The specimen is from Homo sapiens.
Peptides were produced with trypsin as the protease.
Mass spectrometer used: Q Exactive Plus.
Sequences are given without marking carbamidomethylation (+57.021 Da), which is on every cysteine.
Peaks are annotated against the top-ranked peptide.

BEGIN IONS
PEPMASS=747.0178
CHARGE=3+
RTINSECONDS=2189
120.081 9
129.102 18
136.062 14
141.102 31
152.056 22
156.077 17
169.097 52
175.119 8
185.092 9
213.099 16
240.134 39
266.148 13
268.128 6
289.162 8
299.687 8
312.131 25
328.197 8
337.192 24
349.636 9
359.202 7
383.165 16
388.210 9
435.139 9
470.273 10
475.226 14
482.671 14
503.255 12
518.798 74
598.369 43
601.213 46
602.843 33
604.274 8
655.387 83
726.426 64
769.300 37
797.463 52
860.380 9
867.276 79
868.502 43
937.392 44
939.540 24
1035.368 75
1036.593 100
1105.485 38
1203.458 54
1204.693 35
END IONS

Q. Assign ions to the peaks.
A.
598.369  y5
299.687  y5++
655.387  y6 +G
328.197  y6++
726.426  y7 +A
797.463  y8 +A
868.502  y9 +A
939.540  y10 +A
470.273  y10++
1036.593  y11 +P
518.798  y11++
1204.693  y13 +PA
602.843  y13++
435.139  b3 +[-17.0265]-QRS[+79.9663]
867.276  b7
482.671  b8++ +P
1035.368  b9 +A
1203.458  b11 +PA
129.102  y1-H2O
601.213  b5-H3PO4
349.636  b6-H3PO4++
769.300  b7-H3PO4
937.392  b9-H3PO4
1105.485  b11-H3PO4
141.102  int PA-CO
169.097  int PA
240.134  int APA
266.148  int PAP

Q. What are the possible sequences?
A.
- [-17.0265]-QRS[+79.9663]PS[+79.9663]PAPAPAPAAAAGPPTRK (0.99)